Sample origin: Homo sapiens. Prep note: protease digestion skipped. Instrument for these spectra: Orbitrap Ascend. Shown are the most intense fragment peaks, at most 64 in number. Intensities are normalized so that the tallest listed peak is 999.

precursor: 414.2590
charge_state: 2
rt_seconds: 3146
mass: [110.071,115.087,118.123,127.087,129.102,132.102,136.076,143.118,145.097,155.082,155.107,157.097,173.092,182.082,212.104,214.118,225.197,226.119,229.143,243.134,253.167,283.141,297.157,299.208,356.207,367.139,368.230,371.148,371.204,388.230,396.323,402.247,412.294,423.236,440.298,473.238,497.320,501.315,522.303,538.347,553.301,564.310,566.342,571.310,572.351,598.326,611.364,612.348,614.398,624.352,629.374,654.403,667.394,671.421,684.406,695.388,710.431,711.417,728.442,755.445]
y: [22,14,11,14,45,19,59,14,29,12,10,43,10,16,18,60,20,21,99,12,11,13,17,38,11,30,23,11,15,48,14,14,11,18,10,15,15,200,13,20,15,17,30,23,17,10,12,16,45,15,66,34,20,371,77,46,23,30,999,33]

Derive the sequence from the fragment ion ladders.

With a charge of 2+, the precursor at m/z 414.2590 amounts to 826.503 Da as a neutral molecule.

y series | from C-terminus | start H2O + H+ (19.018):
y ion 388.230: +369.212 = an open gap
y ion 501.315: +113.085 = L/I
y ion 614.398: +113.083 = L/I
y ion 671.421: +57.023 = G
y ion 728.442: +57.021 = G
Going from the last y ion to the whole peptide (MH+): 99.07 = V

b ladder (N-terminus first), start = proton (1.007):
b ion 157.097: +156.090 = a gap, perhaps R, or G + V
b ion 214.118: +57.021 = G
b ion 710.431: +496.313 = an open gap
Between the last b ion and the whole peptide (MH+ - H2O): 99.07 = V

Between the cleavages of b 710.431 and y 388.230, by the precursor mass: 270.14 = a gap, perhaps N + R

Reading, N- to C-terminus: VGGLL(270.14 Da)V (unresolved stretches are given as masses). Read L as L or I.

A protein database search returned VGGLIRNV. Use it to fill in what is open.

The gap of 270.14 is RN, calculated 270.144.
Its calculated mass is 826.502 Da, and the precursor gives 826.503.

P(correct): 85%
Also possible: VGGLLRNV 10%
Interpreted peaks (top candidate):
- 129.102: a2
- 157.097: b2
- 214.118: b3
- 356.207: y7-NH3++
- 371.204: y3-NH3
- 388.230: y3
- 440.298: internal GLIR
- 497.320: internal LIRN
- 501.315: y4
- 614.398: y5
- 671.421: y6
- 710.431: b7
- 711.417: y7-NH3
- 728.442: y7
Further peaks fit a co-eluting peptide: AAGRPLEL (2+), giving y1 132.102, b6 566.342, y6 684.406, b7 695.388, y7 755.445